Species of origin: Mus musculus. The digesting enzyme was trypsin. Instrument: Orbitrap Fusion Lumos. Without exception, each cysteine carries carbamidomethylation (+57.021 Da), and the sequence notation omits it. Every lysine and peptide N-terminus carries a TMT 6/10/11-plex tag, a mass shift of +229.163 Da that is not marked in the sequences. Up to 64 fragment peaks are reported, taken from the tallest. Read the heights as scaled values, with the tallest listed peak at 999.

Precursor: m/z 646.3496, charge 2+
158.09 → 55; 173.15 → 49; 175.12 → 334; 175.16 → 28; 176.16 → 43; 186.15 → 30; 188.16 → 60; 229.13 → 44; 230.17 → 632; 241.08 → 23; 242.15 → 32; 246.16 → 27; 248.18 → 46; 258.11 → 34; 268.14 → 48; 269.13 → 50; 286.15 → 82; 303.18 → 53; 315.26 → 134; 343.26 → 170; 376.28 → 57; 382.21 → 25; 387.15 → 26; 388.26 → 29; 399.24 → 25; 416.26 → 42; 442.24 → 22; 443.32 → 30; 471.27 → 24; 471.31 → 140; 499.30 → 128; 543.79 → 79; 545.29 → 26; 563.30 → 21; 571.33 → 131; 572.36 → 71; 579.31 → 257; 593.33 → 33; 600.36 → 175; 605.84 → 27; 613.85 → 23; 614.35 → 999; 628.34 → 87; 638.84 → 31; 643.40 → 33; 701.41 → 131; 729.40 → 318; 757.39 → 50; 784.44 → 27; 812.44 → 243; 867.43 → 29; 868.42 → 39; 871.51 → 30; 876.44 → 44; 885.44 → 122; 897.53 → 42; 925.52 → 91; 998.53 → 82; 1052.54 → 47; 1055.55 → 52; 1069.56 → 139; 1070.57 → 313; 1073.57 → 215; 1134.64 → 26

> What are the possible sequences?
LQEEM[+15.9949]LQR 99%

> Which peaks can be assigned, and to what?
158.09 = y1-NH3; 175.12 = y1; 230.17 = whole tag; 286.15 = y2-NH3; 303.18 = y2; 315.26 = a1; 343.26 = b1; 387.15 = internal-QEE; 399.24 = y3-NH3; 416.26 = y3; 443.32 = a2; 471.31 = b2; 499.30 = y4-CH4SO; 563.30 = y4; 572.36 = a3; 600.36 = b3; 614.35 = parent-CH4SO++; 628.34 = y5-CH4SO; 701.41 = a4; 729.40 = b4; 757.39 = y6-CH4SO; 812.44 = b5-CH4SO; 876.44 = b5; 885.44 = y7-CH4SO; 925.52 = b6-CH4SO

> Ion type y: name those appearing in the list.
y1, y2, y3 and y4.